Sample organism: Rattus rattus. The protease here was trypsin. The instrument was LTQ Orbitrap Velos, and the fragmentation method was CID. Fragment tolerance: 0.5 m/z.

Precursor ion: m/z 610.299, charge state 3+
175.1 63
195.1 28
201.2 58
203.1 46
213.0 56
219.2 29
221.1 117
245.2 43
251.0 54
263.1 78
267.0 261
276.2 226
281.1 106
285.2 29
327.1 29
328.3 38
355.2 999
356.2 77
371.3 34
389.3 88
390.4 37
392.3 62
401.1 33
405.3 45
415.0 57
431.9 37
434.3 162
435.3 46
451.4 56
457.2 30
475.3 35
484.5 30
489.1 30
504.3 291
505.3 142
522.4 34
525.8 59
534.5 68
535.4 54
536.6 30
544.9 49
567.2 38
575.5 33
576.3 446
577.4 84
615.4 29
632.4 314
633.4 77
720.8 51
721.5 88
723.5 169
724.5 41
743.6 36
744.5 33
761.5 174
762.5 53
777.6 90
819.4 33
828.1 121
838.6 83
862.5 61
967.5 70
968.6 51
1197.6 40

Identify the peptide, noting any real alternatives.
[+304.2054]-EAAFDETEQDLTR, 0.99

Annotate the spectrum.
576.3	b3
632.4	y5
504.3	y4
276.2	y2
761.5	y6
723.5	b4
434.3	b1
828.1	b12^2
777.6	b11^2
389.3	y3
577.4	b3 iso1
838.6	b5
633.4	y5 iso1
967.5	b6
175.1	y1
862.5	y7
525.8	b7-18^2
762.5	y6 iso1
968.6	b6 iso1
435.3	b1 iso1
724.5	b4 iso1
1197.6	b8
431.9	y7^2
475.3	b6-18^2
371.3	y3-18

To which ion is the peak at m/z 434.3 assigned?
The m/z 434.3 peak is b1, meaning the first residue (E), charge 1+.

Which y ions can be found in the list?
y1, y2, y3, y4, y5, y6 and y7.

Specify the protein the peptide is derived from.
RNA helicase (Rig1, A0A8I6GKW7, Rattus norvegicus), residues 577 to 589 (other genes whose proteins hold it: 1).

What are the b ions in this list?
b1, b3, b4, b5, b6, b8, b11 and b12.